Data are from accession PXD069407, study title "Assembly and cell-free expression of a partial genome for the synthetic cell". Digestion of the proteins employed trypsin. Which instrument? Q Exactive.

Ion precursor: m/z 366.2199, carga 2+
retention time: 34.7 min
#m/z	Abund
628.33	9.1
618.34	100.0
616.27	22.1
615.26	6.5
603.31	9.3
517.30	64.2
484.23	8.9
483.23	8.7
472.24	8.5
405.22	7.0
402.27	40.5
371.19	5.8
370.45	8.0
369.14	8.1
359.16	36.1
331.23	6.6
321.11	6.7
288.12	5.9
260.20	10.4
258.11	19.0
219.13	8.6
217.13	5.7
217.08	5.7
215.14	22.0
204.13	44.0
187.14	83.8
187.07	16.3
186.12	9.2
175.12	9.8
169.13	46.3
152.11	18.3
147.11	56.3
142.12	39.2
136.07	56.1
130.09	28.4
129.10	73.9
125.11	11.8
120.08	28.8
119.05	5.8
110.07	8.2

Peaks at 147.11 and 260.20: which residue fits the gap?
The gap equals 113.09 and corresponds to leucine or isoleucine (L/I), which has a residue mass of 113.08.

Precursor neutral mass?
Mass (neutral) 730.425 Da, computed as (m/z − 1.00728) × 2.

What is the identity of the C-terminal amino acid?
K (lysine).

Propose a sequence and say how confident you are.
* LTDAAIK | secure, 99%

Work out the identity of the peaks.
147.11 y1, 260.20 y2, 331.23 y3, 402.27 y4, 517.30 y5, 618.34 y6, 215.14 b2, 472.24 b5, 129.10 y1-H2O, 130.09 y1-NH3, 187.14 a2, 187.07 int(DA), 217.08 int(TD), 258.11 int(DAA), 288.12 int(TDA), 359.16 int(TDAA), 371.19 int(DAAI)

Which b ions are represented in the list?
b2 and b5.

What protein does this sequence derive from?
Ribosome-recycling factor (frr, P0A807, Escherichia coli), residues 163 to 169.

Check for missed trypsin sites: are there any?
There are none.

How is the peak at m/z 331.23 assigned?
Ion y3 is the peak at m/z 331.23: the last 3 residues (AIK), charge 1+.